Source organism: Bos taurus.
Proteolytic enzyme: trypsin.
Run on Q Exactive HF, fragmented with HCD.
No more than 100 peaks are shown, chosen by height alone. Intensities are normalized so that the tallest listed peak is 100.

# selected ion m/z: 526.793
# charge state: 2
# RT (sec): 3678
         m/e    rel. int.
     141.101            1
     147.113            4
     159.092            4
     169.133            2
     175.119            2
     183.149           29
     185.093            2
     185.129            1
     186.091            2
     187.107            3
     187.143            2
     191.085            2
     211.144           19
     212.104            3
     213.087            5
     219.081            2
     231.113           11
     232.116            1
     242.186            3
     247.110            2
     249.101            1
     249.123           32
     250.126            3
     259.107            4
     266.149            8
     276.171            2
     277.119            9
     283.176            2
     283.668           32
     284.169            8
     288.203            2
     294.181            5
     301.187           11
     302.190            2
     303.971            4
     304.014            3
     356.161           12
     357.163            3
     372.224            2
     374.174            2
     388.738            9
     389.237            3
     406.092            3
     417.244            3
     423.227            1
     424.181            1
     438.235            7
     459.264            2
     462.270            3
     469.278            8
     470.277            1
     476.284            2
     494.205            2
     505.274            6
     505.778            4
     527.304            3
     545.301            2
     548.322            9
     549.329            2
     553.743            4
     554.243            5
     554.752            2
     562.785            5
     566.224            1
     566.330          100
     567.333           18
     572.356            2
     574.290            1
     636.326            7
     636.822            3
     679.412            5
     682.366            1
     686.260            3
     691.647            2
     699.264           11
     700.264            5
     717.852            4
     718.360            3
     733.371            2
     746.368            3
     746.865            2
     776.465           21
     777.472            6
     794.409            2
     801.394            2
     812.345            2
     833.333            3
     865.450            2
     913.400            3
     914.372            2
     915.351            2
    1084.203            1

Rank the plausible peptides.
EFPLPPAPGK 99%

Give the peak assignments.
y1 at 147.113; int PL-CO at 183.149; y2-NH3 at 187.107; int PL at 211.144; a2 at 249.123; a2 iso1 at 250.126; b2-H2O at 259.107; int PPA at 266.149; b2 at 277.119; y3-H2O at 283.176; y6^2 at 283.668; y6^2 iso1 at 284.169; y3 at 301.187; y3 iso1 at 302.190; b3-H2O at 356.161; b3-H2O iso1 at 357.163; y4 at 372.224; b3 at 374.174; y8^2 at 388.738; y8^2 iso1 at 389.237; y9^2 at 462.270; y5 at 469.278; y5 iso1 at 470.277; int PLPPA at 476.284; y6 at 566.330; y6 iso1 at 567.333; y7 at 679.412; y8 at 776.465; y8 iso1 at 777.472

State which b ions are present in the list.
b2 and b3.

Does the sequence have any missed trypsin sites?
No site was missed.

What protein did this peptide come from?
Trans-1,2-dihydrobenzene-1,2-diol dehydrogenase (DHDH, Q148L6), residues 267 to 276.

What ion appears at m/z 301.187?
m/z 301.187 is identified as y3, representing the last 3 residues (PGK), charge 1+.